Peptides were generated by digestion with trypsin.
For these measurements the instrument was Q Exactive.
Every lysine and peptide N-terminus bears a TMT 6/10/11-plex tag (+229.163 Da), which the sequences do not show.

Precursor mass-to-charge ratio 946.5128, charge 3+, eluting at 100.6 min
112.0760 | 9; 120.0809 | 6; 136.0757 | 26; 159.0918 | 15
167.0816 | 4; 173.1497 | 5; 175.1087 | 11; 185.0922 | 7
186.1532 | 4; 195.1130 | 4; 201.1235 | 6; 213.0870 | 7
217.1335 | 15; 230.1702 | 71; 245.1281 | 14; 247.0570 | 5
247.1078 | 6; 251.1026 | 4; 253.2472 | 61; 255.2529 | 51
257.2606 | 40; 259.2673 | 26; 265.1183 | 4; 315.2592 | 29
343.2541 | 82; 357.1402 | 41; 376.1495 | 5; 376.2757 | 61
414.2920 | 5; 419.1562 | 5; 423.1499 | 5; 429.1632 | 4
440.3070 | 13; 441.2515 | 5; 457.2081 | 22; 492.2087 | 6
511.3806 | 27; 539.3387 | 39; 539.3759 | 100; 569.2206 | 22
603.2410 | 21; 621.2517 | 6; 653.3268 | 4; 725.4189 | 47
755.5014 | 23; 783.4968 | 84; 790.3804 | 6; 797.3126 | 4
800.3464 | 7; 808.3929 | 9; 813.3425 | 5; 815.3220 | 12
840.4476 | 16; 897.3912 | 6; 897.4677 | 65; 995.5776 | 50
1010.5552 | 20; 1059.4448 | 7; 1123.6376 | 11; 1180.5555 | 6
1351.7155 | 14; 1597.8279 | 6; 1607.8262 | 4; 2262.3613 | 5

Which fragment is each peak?
120.0809 imm. F; 136.0757 imm. Y; 159.0918 imm. W; 167.0816 internal PS-H2O; 185.0922 internal PS; 201.1235 internal TV; 213.0870 internal PD; 217.1335 internal PF-CO; 230.1702 tag ion; 245.1281 internal PF; 247.1078 internal YT-H2O; 265.1183 internal YT; 315.2592 a1; 343.2541 b1; 357.1402 internal DPSG; 376.2757 y1; 423.1499 internal SGDY; 440.3070 b2; 441.2515 internal PVPF; 457.2081 internal PFPD; 511.3806 a3; 539.3387 y2; 539.3759 b3; 569.2206 internal PDPSGD; 621.2517 internal PSGDYT; 653.3268 internal PVPFPD; 725.4189 y3; 755.5014 a5; 783.4968 b5; 840.4476 y4; 897.4677 y5; 995.5776 b7; 1010.5552 y6; 1123.6376 y7; 1351.7155 b11

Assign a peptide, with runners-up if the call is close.
IPVPFPDPSGDYTVLIGDWYK [99%]

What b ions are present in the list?
b1, b2, b3, b5, b7 and b11.

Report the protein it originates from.
L-ascorbate oxidase homolog (KIW84_050342, A0A9D4WJ48, Pisum sativum), residues 152 to 172.

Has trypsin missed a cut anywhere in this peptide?
No, none.